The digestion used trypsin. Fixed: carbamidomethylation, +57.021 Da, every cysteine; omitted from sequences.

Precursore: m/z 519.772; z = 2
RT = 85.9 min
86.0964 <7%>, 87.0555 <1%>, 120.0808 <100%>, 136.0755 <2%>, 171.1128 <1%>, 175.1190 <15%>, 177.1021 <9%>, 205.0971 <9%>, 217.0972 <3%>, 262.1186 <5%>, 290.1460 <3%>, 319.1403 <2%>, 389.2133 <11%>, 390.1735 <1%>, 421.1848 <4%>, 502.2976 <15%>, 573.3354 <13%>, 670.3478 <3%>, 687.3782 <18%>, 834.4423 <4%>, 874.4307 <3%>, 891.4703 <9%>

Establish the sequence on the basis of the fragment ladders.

From precursor m/z 519.772 and charge 2+, the neutral mass comes to 1037.529 Da.

Starting from water plus a proton (19.018), the y series reads from the C-terminus:
y1 175.1190: +156.1012 = R
y2 290.1460: +115.0270 = D
y3 389.2133: +99.0673 = V
y4 502.2976: +113.0843 = L/I
y5 573.3354: +71.0378 = A
y6 687.3782: +114.0428 = N
y7 834.4423: +147.0641 = F
y8 891.4703: +57.0280 = G
What is left from the last y ion to MH+: 147.07 = F

Spectrum assigned to FGFNALVDR (calc. 1037.529 Da). The ladders do not distinguish L from I.

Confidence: 99%
Ion assignments: 86.0964 is L/I immonium, 87.0555 is N immonium, 120.0808 is F immonium, 175.1190 is y1, 177.1021 is a2, 205.0971 is b2, 262.1186 is int. FN, 290.1460 is y2, 319.1403 is int. GFN, 389.2133 is y3, 502.2976 is y4, 573.3354 is y5, 670.3478 is y6-NH3, 687.3782 is y6, 834.4423 is y7, 891.4703 is y8